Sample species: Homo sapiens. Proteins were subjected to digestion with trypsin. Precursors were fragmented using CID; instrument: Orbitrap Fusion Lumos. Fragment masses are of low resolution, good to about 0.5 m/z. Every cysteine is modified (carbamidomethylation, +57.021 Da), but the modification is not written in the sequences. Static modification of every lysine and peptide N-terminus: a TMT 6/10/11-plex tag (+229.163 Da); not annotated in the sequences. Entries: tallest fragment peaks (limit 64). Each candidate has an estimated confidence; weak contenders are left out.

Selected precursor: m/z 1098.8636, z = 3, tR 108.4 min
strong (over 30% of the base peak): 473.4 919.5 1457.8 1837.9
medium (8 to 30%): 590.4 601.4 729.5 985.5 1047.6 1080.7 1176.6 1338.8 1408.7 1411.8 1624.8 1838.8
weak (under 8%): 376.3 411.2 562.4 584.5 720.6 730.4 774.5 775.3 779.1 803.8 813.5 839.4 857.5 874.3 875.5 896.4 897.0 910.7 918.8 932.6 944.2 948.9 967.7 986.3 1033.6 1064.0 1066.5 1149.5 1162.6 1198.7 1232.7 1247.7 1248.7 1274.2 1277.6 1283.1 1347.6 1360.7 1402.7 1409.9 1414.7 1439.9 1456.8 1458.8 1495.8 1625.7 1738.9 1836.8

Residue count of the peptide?
It contains 26 residues.

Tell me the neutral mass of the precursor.
3293.569 Da, from (m/z − 1.00728) × 3.

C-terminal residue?
K (lysine).

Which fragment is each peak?
* 376.3 = y_1 +K
* 473.4 = y_2 +P
* 601.4 = y_3 +Q
* 932.6 = y_6 +TTE
* 1047.6 = y_7 +D
* 1176.6 = y_8 +E
* 1247.7 = y_9 +A
* 1360.7 = y_10 +I
* 1457.8 = y_11 +P
* 729.5 = y_11^2
* 779.1 = y_12^2 +V
* 944.2 = y_15^2 +SEN
* 590.4 = b_3 +TCV
* 774.5 = b_5 +PS
* 875.5 = b_6 +T
* 1033.6 = b_8 +SA
* 1162.6 = b_9 +E
* 1277.6 = b_10 +D
* 1408.7 = b_11 +M
* 1495.8 = b_12 +S
* 1624.8 = b_13 +E
* 1738.9 = b_14 +N
* 1837.9 = b_15 +V
* 919.5 = b_15^2
* 1232.7 = b_21^2
* 1283.1 = b_22^2 +T
* 1347.6 = b_23^2 +E
* 1411.8 = b_24^2 +Q
* 584.5 = y_3-NH3
* 813.5 = y_5-H2O
* 1439.9 = y_11-H2O
* 857.5 = b_6-H2O
* 1274.2 = b_22-H2O^2
* 1338.8 = b_23-H2O^2
* 562.4 = a_3
* 1248.7 = y_9 M+1
* 1458.8 = y_11 M+1
* 1625.7 = b_13 M+1
* 1838.8 = b_15 M+1

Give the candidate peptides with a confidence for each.
TCVPSTSAEDMSENVPIAEDTTEQPK
P(correct): 0.99

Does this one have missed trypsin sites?
No site was missed.

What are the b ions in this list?
b3, b5, b6, b8, b9, b10, b11, b12, b13, b14, b15, b21, b22, b23 and b24.